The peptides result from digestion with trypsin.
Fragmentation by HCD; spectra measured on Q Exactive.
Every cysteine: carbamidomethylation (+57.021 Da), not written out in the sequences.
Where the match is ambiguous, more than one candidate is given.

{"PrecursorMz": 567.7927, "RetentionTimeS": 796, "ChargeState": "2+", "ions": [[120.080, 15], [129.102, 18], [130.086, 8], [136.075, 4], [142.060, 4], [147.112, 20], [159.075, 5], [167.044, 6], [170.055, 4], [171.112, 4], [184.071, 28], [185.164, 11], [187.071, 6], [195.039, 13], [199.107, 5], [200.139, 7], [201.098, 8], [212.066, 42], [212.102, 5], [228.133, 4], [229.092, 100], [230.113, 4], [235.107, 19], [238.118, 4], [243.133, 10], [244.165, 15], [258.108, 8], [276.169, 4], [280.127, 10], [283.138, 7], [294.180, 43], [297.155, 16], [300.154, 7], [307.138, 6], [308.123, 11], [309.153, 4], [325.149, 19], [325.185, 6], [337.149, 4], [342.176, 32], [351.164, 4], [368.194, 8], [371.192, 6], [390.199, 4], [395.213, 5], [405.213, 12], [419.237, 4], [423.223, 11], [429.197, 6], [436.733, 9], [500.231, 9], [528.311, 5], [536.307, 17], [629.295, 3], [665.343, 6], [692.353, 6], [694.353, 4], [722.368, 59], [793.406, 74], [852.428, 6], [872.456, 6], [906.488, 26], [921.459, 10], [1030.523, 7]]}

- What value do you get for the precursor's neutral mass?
  The m/z less the proton mass (1.00728), all multiplied by 2, is 1133.571 Da.

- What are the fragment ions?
  y1 = 147.112; y2 = 294.180; y3 = 423.223; y4 = 536.307; y5 = 665.343; y6 = 722.368; y7 = 793.406; y8 = 906.488; b2 = 229.092; b3 = 342.176; y1-18 = 129.102; y1-17 = 130.086; y2-18 = 276.169; y3-18 = 405.213; b2-17 = 212.066; b3-17 = 325.149; b7-18 = 694.353; a2 = 201.098; internal-GE-28 = 159.075; internal-GE = 187.071; internal-NL-28 = 200.139; internal-NL = 228.133; internal-EL = 243.133; internal-AGE = 258.108; internal-GEL = 300.154; internal-LAGE = 371.192; internal-LEF = 390.199; internal-GELE = 429.197; imm F = 120.080

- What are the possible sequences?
  NNLAGELEFK, almost certain

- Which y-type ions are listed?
  y1, y2, y3, y4, y5, y6, y7 and y8.

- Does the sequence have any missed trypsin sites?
  Missed cleavages: none.

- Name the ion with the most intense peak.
  m/z 229.092 is identified as b2, representing the first 2 residues (NN), charge 1+.

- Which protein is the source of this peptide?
  Translocase of outer mitochondrial membrane (tom40, Q76P15, Dictyostelium discoideum), residues 146 to 155.